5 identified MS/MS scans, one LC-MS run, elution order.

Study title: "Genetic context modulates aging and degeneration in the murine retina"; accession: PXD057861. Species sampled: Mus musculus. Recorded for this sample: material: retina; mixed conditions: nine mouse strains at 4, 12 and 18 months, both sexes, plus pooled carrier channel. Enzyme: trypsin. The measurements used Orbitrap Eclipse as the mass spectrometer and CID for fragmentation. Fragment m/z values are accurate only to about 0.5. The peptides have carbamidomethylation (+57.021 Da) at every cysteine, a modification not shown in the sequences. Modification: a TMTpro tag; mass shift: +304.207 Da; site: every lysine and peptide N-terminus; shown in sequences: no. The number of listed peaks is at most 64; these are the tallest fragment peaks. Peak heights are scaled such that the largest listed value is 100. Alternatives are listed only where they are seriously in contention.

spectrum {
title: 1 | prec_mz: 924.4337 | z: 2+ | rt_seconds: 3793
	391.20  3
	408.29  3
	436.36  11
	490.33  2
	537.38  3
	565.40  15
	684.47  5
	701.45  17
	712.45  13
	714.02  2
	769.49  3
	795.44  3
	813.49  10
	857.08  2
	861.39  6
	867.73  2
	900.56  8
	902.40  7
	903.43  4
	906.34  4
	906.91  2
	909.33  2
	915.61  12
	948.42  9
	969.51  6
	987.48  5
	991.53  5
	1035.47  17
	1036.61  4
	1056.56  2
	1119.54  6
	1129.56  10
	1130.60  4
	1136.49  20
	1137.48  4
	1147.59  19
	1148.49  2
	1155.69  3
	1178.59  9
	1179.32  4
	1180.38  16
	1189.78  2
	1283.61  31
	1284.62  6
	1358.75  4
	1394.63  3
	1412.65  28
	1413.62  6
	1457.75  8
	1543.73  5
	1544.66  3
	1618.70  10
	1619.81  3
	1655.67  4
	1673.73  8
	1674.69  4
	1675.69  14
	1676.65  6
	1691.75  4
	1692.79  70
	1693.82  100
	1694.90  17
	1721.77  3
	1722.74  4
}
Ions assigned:
- y3, 391.20
- y4, 490.33
- y6, 701.45
- y7, 861.39
- y8, 948.42
- y9, 1035.47
- y10, 1136.49
- y11, 1283.61
- y12, 1412.65
- b1, 436.36
- b2, 565.40
- b3, 712.45
- b4, 813.49
- b5, 900.56
- b6, 987.48
- b7, 1147.59
- b9, 1358.75
- b10, 1457.75
- b12, 1673.73
- y12-H2O, 1394.63
- b4-H2O, 795.44
- b6-H2O, 969.51
- b7-H2O, 1129.56
- a1, 408.29
- a2, 537.38
- p-H2O++, 915.61
- y9 13C, 1036.61
- y10 13C, 1137.48
- b7 13C, 1148.49
- y11 13C, 1284.62
- y12 13C, 1413.62
- b12 13C, 1674.69
Top candidate: MEFTSSCPNVSER
Probability: 0.99
Other candidates: none in contention
Error: +0.8 ppm
Measured neutral mass: 1846.853 Da

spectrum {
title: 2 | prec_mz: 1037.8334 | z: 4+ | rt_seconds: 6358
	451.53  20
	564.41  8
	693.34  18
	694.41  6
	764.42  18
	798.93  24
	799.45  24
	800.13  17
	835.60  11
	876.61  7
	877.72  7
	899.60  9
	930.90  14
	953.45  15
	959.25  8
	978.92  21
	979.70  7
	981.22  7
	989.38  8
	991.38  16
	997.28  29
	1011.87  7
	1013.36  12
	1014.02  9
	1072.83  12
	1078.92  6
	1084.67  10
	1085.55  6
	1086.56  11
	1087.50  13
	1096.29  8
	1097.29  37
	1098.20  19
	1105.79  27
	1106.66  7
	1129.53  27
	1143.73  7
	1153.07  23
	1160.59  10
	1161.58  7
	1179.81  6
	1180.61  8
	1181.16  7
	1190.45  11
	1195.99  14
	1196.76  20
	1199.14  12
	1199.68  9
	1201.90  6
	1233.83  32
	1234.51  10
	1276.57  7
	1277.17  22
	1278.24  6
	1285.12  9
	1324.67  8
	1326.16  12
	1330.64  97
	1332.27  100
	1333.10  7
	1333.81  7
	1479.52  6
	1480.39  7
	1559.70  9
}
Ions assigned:
- y2, 564.41
- y3, 693.34
- y4, 764.42
- y5, 835.60
- y8, 1160.59
- y14++, 1084.67
- y16++, 1199.14
- y18++, 1277.17
- y25+++, 1105.79
- b12++, 798.93
- b18++, 1097.29
- b21+++, 959.25
- b23++, 1559.70
- b28+++, 1195.99
- b29+++, 1233.83
- y22-H2O++, 1480.39
- y3 13C, 694.41
- y8 13C, 1161.58
Top candidate: SVVLMSHLGRPDGVPMPDKYSLEPVAAELK
Probability: 0.90
Other candidates: none in contention
Error: +1.2 ppm
Measured neutral mass: 4147.304 Da

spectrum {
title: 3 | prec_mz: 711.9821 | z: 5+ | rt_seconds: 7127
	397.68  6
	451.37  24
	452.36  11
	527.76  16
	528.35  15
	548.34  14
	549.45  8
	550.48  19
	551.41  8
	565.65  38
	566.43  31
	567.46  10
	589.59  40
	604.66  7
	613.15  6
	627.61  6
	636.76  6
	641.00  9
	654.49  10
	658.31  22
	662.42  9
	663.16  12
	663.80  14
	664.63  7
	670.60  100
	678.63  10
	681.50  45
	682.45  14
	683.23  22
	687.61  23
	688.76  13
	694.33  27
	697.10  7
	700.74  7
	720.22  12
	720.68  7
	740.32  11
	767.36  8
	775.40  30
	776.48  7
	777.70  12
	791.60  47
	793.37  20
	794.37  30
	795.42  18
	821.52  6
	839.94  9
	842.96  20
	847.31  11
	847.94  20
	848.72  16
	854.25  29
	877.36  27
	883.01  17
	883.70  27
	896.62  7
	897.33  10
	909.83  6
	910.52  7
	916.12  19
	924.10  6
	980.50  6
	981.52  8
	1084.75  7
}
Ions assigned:
- y1, 451.37
- y3, 681.50
- y4, 794.37
- y6, 980.50
- y12++, 775.40
- y13++, 839.94
- y14++, 896.62
- b7++, 550.48
- b13++, 883.01
- y2-H2O, 548.34
- y3 13C, 682.45
- y4 13C, 795.42
Top candidate: LHLQSTDYGNFLANEASPLTVSVIDDK
Probability: 0.90
Other candidates: none in contention
Error: -0.4 ppm
Measured neutral mass: 3554.874 Da

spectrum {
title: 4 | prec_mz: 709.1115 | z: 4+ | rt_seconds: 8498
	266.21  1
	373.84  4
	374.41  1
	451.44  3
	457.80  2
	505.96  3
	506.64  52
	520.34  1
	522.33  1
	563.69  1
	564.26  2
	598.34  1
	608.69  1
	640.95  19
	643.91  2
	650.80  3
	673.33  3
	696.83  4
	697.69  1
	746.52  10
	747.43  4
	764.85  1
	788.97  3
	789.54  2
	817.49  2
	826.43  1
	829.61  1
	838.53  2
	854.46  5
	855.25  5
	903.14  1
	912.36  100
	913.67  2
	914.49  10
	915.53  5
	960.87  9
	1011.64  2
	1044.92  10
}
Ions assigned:
- y6, 746.52
- y6++, 373.84
- y8, 914.49
- y9++, 506.64
- b11++, 788.97
- b12++, 854.46
- b13++, 912.36
- b14++, 960.87
- b16++, 1044.92
- y6 13C, 747.43
- y8 13C, 915.53
Top candidate: LGIDDLVHFDFMDPPAPETLMR
Probability: 0.90
Other candidates: none in contention
Error: +0.6 ppm
Measured neutral mass: 2832.417 Da

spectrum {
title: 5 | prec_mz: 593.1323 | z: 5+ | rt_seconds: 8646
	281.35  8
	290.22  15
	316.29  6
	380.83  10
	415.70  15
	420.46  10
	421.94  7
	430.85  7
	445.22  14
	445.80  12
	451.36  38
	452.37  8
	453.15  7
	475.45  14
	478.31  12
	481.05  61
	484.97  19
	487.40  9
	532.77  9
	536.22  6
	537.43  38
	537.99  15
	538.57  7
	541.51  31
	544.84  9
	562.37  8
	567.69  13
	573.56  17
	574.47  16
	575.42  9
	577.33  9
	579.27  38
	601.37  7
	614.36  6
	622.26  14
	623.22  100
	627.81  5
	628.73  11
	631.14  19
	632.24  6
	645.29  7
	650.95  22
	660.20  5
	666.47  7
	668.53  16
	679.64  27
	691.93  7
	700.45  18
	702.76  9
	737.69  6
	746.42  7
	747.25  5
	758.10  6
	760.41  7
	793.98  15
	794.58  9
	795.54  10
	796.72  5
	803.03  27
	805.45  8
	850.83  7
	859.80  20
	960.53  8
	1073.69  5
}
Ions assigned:
- y1, 451.36
- y2, 579.27
- y2++, 290.22
- y4++, 420.46
- y5++, 484.97
- y6++, 541.51
- y7++, 623.22
- y8++, 679.64
- b2, 475.45
- b5, 760.41
- b7, 960.53
- b7++, 481.05
- b8, 1073.69
- b8++, 537.43
- b12++, 746.42
- b13++, 803.03
- b14++, 859.80
- y2-NH3, 562.37
- y1 13C, 452.37
Top candidate: AVVGEEALTSDDLLYLEFLQK
Probability: 0.99
Other candidates: none in contention
Error: +0.3 ppm
Measured neutral mass: 2960.625 Da